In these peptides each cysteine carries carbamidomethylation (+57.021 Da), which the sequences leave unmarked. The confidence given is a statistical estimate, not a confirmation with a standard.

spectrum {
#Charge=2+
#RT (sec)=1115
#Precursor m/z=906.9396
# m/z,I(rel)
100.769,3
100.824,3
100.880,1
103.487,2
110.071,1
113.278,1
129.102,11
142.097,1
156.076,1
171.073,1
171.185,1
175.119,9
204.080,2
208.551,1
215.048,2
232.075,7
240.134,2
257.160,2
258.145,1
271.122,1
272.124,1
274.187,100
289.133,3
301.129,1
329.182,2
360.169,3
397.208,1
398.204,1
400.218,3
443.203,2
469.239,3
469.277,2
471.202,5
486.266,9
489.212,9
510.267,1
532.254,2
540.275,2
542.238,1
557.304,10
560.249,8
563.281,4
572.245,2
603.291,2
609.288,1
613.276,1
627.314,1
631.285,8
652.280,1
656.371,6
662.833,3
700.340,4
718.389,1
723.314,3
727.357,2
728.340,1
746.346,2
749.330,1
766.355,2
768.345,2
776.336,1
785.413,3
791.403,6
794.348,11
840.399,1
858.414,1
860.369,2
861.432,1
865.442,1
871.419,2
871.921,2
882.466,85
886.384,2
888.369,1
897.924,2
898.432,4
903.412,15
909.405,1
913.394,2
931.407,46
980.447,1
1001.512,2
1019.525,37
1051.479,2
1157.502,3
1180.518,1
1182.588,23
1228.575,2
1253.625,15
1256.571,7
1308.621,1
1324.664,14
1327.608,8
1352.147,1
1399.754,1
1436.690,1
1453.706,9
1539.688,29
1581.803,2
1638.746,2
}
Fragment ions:
175.119	y1
274.187	y2
486.266	y4
557.304	y5
656.371	y6
785.413	y7
882.466	y8
1019.525	y9
510.267	y9++
1182.588	y10
1253.625	y11
627.314	y11++
1324.664	y12
662.833	y12++
1453.706	y13
727.357	y13++
1581.803	y14
791.403	y14++
871.419	y15++
232.075	b2
360.169	b3
489.212	b4
560.249	b5
631.285	b6
794.348	b7
931.407	b8
1157.502	b10
1256.571	b11
1327.608	b12
1539.688	b14
1638.746	b15
257.160	y2-NH3
469.239	y4-NH3
540.275	y5-NH3
865.442	y8-NH3
1001.512	y9-H2O
1436.690	y13-NH3
471.202	b4-H2O
542.238	b5-H2O
613.276	b6-H2O
776.336	b7-H2O
913.394	b8-H2O
204.080	a2
532.254	a5
603.291	a6
766.355	a7
903.412	a8
1228.575	a11
897.924	precursor-H2O++
898.432	precursor-NH3++
240.134	int KE-H2O
258.145	int KE
272.124	int EAA
289.133	int CK
301.129	int YH
329.182	int KEA
397.208	int PEVA
400.218	int KEAA
443.203	int AAYH
609.288	int PEVAPD
110.071	immonium H
871.921	y15++ 13C
Ranking:
1. ACKEAAYHPEVAPDVR [99%]
Modified residues: only the fixed ones
Backbone bonds with an ion: 14 of 15
Protein: Talin-1 (TLN1, Q9Y490)
Measured neutral mass: 1811.865 Da

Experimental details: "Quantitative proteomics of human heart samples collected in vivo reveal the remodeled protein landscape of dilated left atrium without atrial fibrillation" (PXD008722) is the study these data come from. The sample derives from Homo sapiens. Sample conditions: material: right atrium biopsy; clinical group: mitral valve regurgitation; fraction: 6. Proteins were digested with trypsin. Acquisition: HCD on Q Exactive.